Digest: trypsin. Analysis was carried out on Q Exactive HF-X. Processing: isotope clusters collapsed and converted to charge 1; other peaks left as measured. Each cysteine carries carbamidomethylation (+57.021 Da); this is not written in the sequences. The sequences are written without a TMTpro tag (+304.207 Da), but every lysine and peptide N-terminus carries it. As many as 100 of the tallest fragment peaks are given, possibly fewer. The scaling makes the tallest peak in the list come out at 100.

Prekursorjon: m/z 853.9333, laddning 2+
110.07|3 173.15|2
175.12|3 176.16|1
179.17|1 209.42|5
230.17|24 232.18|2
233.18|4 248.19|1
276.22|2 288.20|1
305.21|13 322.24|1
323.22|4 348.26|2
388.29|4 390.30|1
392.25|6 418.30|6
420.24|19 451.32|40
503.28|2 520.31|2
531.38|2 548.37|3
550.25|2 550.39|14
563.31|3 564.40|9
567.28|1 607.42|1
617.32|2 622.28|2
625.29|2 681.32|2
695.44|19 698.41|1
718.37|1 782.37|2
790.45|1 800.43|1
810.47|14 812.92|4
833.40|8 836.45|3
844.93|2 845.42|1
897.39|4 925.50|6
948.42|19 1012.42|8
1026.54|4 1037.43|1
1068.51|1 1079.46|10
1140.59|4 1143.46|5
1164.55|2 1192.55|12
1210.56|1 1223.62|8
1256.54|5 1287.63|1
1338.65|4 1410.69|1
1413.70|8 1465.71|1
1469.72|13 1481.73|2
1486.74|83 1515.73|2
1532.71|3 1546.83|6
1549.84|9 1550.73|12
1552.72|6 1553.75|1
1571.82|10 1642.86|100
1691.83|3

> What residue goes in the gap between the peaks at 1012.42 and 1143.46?
The spacing comes out at 131.04. That corresponds to methionine (M), residue mass 131.04.

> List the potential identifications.
DM(ox)NTDDMIK [firm, 99%]

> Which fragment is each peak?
{"305.21": "tag ion", "392.25": "a(1)", "420.24": "b(1)", "451.32": "y(1)", "503.28": "b(2)-CH4SO", "564.40": "y(2)", "567.28": "b(2)", "617.32": "b(3)-CH4SO", "681.32": "b(3)", "695.44": "y(3)", "718.37": "b(4)-CH4SO", "782.37": "b(4)", "810.47": "y(4)", "833.40": "b(5)-CH4SO", "844.93": "prec-H2O++", "845.42": "prec-NH3++", "897.39": "b(5)", "925.50": "y(5)", "948.42": "b(6)-CH4SO", "1012.42": "b(6)", "1026.54": "y(6)", "1079.46": "b(7)-CH4SO", "1140.59": "y(7)", "1143.46": "b(7)", "1192.55": "b(8)-CH4SO", "1223.62": "y(8)-CH4SO", "1256.54": "b(8)", "1287.63": "y(8)"}

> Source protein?
Isoleucine--tRNA ligase, mitochondrial (IARS2, A0A9F2WAB4), residues 1024 to 1032.

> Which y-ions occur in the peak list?
y1, y2, y3, y4, y5, y6, y7 and y8.